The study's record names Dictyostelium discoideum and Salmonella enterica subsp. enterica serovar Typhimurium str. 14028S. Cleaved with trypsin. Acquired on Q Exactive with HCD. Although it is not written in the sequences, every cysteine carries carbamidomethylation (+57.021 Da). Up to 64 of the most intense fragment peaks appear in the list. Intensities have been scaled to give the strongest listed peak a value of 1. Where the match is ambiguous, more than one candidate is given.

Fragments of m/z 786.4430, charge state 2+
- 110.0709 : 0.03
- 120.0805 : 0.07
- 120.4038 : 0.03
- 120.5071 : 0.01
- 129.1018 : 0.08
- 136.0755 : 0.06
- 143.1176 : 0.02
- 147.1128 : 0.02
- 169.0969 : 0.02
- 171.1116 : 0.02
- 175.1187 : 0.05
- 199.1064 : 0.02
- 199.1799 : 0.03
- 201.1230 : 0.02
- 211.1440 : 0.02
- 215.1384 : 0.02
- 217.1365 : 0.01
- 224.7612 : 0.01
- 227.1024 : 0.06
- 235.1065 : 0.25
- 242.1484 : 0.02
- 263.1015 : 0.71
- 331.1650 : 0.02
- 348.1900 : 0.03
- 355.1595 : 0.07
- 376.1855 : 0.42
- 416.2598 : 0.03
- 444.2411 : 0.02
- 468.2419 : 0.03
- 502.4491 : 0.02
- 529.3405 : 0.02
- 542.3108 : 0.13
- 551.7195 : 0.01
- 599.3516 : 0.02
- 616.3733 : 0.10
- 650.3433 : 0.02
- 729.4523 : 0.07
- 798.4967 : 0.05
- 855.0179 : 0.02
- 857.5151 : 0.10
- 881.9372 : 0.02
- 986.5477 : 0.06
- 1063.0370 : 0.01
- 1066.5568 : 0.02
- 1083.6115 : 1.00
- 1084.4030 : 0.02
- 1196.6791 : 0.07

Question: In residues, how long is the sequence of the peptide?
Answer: A total of 13 residues.

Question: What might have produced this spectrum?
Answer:
#1 DFIIPEQISILQR	99%

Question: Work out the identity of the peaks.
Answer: 175.1187 [y1], 416.2598 [y3], 529.3405 [y4], 616.3733 [y5], 729.4523 [y6], 857.5151 [y7], 986.5477 [y8], 1083.6115 [y9], 542.3108 [y9 2+], 1196.6791 [y10], 263.1015 [b2], 376.1855 [b3], 599.3516 [y5-NH3], 235.1065 [a2], 348.1900 [a3], 199.1064 [internal PE-CO], 201.1230 [internal IS], 211.1440 [internal IP], 227.1024 [internal PE], 242.1484 [internal QI], 355.1595 [internal PEQ], 468.2419 [internal IPEQ], 120.0805 [imm. F]

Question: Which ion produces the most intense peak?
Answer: Peak m/z 1083.6115 -> y9: the last 9 residues (PEQISILQR), charge 1+.

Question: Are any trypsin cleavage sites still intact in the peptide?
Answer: Missed sites: 0.

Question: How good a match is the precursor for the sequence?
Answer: That is an error of -0.3 ppm, since the calculated m/z is 786.4432.

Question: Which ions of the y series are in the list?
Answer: y1, y3, y4, y5, y6, y7, y8, y9 and y10.